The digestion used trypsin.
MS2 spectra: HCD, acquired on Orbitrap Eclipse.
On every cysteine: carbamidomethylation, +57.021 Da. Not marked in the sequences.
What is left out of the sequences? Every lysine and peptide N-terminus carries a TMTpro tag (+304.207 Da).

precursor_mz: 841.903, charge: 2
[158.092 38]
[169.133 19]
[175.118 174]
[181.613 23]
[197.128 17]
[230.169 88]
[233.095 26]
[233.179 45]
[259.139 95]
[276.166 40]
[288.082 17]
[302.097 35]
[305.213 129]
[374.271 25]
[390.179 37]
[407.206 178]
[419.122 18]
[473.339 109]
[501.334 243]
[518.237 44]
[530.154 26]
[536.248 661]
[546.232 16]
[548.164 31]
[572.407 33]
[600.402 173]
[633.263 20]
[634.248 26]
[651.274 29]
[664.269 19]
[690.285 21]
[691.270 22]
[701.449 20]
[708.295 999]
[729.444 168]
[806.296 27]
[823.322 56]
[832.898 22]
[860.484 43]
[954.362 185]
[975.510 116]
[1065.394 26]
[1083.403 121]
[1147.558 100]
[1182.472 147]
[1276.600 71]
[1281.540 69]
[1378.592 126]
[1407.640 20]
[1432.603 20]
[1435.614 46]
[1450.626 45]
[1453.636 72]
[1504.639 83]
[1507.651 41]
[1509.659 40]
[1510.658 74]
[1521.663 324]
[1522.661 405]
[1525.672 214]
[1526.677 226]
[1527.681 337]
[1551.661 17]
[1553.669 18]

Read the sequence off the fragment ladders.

The precursor has m/z 841.903 and charge 2+, which gives a neutral mass of 1681.791 Da.

Beginning at water plus a proton (19.018), read the y ions from the C-terminus:
y1 175.118: +156.100 = R
y2 276.166: +101.048 = T
y3 407.206: +131.040 = M
y4 536.248: +129.042 = E
y5 651.274: +115.026 = D
y6 708.295: +57.021 = G
y7 823.322: +115.027 = D
y8 954.362: +131.040 = M
y9 1083.403: +129.041 = E
y10 1182.472: +99.069 = V
y11 1281.540: +99.068 = V
What remains between the final y ion and the whole peptide (MH+)? 401.26 = P with the terminal +304.21

With a proton (1.007) as the starting point, the b ladder from the N-terminus reads:
b2 501.334: +500.327 = a gap, perhaps P + V, after taking off the terminal +304.21
b3 600.402: +99.068 = V
b4 729.444: +129.042 = E
b5 860.484: +131.040 = M
b6 975.510: +115.026 = D
b8 1147.558: +172.048 = a gap, perhaps D + G
b9 1276.600: +129.042 = E
b10 1407.640: +131.040 = M
Mass difference, last b ion to MH+ minus H2O: 257.15 = a gap, perhaps R + T

Spectrum assigned to PVVEMDGDEMTR (calc. 1681.798 Da).

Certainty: secure
Interpreted peaks: [(158.092, "y1-NH3"), (175.118, "y1"), (233.095, "internal-MT"), (259.139, "y2-NH3"), (276.166, "y2"), (288.082, "internal-DGD"), (302.097, "internal-GDE"), (305.213, "whole tag"), (374.271, "a1"), (390.179, "y3-NH3"), (407.206, "y3"), (419.122, "internal-MDGD"), (473.339, "a2"), (501.334, "b2"), (518.237, "y4-H2O"), (536.248, "y4"), (572.407, "a3"), (600.402, "b3"), (633.263, "y5-H2O"), (634.248, "y5-NH3"), (651.274, "y5"), (690.285, "y6-H2O"), (691.270, "y6-NH3"), (701.449, "a4"), (708.295, "y6"), (729.444, "b4"), (806.296, "y7-NH3"), (823.322, "y7"), (832.898, "precursor-H2O^2"), (860.484, "b5"), (954.362, "y8"), (975.510, "b6"), (1065.394, "y9-H2O"), (1083.403, "y9"), (1147.558, "b8"), (1182.472, "y10"), (1276.600, "b9"), (1281.540, "y11"), (1407.640, "b10")]